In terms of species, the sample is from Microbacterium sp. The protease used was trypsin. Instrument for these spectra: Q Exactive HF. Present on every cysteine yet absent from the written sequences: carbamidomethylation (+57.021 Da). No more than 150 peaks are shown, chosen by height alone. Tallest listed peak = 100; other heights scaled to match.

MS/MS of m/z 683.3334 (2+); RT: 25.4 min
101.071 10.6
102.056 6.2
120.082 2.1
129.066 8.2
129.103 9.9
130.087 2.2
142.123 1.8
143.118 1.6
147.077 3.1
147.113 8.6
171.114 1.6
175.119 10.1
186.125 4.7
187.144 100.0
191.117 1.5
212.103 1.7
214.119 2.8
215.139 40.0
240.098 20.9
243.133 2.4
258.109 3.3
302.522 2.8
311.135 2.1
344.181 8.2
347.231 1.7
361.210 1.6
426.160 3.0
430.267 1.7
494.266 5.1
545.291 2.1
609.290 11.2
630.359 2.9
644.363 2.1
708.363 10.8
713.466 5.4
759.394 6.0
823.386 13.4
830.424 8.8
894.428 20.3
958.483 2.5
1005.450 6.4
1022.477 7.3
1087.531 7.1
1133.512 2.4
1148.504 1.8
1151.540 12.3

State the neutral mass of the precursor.
Evaluating 2 × (m/z − 1.00728) gives 1364.652 Da.

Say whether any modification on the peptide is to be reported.
Yes, modified as follows: oxidation on M9.

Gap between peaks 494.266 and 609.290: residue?
Gap 115.024: aspartate (D), residue mass 115.027.

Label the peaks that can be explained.
147.113 is y1 +K, 347.231 is y3 +TV, 494.266 is y4 +M(+15.99), 609.290 is y5 +D, 708.363 is y6 +V, 823.386 is y7 +D, 894.428 is y8 +A, 1022.477 is y9 +Q, 1151.540 is y10 +E, 215.139 is b2 +TL, 344.181 is b3 +E, 129.103 is y1-H2O, 130.087 is y1-NH3, 430.267 is y4-CH4SO, 545.291 is y5-CH4SO, 644.363 is y6-CH4SO, 759.394 is y7-CH4SO, 830.424 is y8-CH4SO, 958.483 is y9-CH4SO, 1005.450 is y9-NH3, 1087.531 is y10-CH4SO, 1133.512 is y10-H2O, 187.144 is a2, 240.098 is int. EQ-H2O, 243.133 is int. LE, 258.109 is int. EQ, 101.071 is imm Q, 102.056 is imm E

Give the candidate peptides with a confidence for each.
TLEQADVDM(+15.99)TVK (high)

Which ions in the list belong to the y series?
y1, y3, y4, y5, y6, y7, y8, y9 and y10.